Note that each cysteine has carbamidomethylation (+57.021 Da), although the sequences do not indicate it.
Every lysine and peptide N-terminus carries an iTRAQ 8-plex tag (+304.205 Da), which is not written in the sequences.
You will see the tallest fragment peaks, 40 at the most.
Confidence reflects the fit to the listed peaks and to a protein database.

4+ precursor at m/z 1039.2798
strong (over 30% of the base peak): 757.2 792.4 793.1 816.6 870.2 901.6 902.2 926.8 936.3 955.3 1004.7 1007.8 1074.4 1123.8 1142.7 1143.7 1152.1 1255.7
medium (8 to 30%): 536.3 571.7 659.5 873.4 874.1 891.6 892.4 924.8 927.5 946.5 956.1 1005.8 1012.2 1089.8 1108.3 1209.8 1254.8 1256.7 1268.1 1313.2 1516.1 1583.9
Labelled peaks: -
Candidates, best first: unidentified
Observed mass: 4153.090 Da

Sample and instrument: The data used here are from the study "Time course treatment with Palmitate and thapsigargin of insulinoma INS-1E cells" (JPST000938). The sample material stems from Rattus rattus. Sample details: material: INS-1E insulinoma cells; strain: INS-1E. The enzyme used for digestion was trypsin. The mass spectrometer used was LTQ Orbitrap Velos, with CID as the fragmentation method. The fragment scans are low resolution (about ±0.5 m/z).